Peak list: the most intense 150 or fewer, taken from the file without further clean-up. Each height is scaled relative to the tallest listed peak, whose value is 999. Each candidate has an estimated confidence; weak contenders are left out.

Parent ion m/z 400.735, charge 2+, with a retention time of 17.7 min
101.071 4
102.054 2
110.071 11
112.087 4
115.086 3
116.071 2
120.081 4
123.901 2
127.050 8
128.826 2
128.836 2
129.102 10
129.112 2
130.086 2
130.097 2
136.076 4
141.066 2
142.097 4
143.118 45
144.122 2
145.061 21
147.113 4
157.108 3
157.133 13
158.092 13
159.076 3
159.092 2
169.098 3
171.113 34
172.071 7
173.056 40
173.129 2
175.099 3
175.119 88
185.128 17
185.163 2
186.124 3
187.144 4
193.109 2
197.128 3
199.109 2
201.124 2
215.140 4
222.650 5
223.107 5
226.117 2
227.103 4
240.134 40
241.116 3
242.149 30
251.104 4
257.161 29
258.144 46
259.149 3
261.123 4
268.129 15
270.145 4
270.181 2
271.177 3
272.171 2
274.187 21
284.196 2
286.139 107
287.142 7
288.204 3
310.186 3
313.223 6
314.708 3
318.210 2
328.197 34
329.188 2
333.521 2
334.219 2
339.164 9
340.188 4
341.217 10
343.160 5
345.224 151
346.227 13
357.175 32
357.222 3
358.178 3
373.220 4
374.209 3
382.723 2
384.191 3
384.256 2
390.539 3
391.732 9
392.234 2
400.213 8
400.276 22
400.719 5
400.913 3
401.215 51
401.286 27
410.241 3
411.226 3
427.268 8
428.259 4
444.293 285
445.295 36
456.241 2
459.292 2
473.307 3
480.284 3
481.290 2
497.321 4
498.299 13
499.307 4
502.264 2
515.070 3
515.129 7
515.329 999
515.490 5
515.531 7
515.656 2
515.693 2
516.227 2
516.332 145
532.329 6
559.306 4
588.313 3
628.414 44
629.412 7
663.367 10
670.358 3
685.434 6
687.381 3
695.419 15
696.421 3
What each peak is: y1 at 175.119, y2 at 274.187, y3 at 345.224, y4 at 444.293, y4^2 at 222.650, y5 at 515.329, y6 at 628.414, y6^2 at 314.708, y7 at 685.434, b2 at 173.056, b3 at 286.139, b4 at 357.175, b5 at 456.241, y1-18 at 157.108, y1-17 at 158.092, y2-17 at 257.161, y3-17 at 328.197, y4-17 at 427.268, y5-17 at 498.299, b3-18 at 268.129, b4-18 at 339.164, a2 at 145.061, a3 at 258.144, parent-18^2 at 391.732, int(GI-28) at 143.118, int(IA-28) at 157.133, int(GI) at 171.113, int(IA) at 185.128, int(GIA) at 242.149, int(VAV) at 270.181, int(IAV) at 284.196, int(GIAV) at 341.217, imm(R-17) at 112.087, imm(R) at 129.112, int(GI-28) 13C at 144.122, a3 13C at 259.149, b3 13C at 287.142, y3 13C at 346.227, b4 13C at 358.178, parent-18^2 13C at 392.234, y4 13C at 445.295, y5-17 13C at 499.307, y6 13C at 629.412
Best hit: DGIAVAVR (0.99)
Chemical formula: C34H61N11O11
Theoretical neutral mass: 799.4552 Da
Explained intensity: 79%
Bond coverage: 7 of 7
Protein match: Flotillin-like protein FloA (floA, B2UQ16)
Protein positions: 165-172
Taxon: Akkermansia muciniphila
Measured neutral mass: 799.455 Da
Residues whose order the peaks leave open: none

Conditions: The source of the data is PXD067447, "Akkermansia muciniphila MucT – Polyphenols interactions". Sample: Akkermansia muciniphila ATCC BAA-835. Sample details: strain: MucT (ATCC BAA-835); material: cells; medium: basal medium; treatment: vehicle control; time: 21 h. Cleavage enzyme: trypsin. Tandem mass spectra were obtained on Orbitrap Exploris 480 by means of HCD fragmentation.